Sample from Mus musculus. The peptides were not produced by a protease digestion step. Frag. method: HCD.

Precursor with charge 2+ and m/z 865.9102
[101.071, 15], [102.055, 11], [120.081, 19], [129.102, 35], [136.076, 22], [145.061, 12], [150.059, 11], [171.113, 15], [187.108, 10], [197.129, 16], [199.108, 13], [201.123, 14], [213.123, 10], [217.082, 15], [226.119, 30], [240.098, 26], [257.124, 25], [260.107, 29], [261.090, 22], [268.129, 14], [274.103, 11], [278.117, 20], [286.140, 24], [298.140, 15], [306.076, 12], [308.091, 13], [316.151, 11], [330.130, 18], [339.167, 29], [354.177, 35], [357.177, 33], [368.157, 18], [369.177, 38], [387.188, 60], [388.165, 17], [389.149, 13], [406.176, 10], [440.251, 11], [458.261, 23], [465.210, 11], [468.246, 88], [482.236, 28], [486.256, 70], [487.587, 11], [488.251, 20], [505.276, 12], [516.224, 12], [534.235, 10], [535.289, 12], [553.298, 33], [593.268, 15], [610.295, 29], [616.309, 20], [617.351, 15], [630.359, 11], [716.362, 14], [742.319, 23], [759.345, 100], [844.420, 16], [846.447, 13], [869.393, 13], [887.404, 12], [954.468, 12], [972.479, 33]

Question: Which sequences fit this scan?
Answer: PTSAPVYQQPQQQQM [0.90]

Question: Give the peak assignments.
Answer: {"759.345": "y_6", "354.177": "QQP internal", "357.177": "b_4", "972.479": "b_9", "553.298": "b_6", "610.295": "PQQQQ internal", "339.167": "b_4-18", "260.107": "y_2-18", "482.236": "QQPQ internal", "286.140": "b_3", "742.319": "y_6-17", "136.076": "Imm-Y", "261.090": "y_2-17", "278.117": "y_2", "488.251": "PVYQ internal", "616.309": "PVYQQ internal", "388.165": "y_3-18", "844.420": "b_8", "101.071": "Imm-Q", "171.113": "a_2", "268.129": "b_3-18", "716.362": "b_7", "389.149": "y_3-17", "199.108": "b_2", "954.468": "b_9-18", "887.404": "y_7", "516.224": "y_4-18", "535.289": "b_6-18", "150.059": "y_1", "406.176": "y_3", "534.235": "y_4"}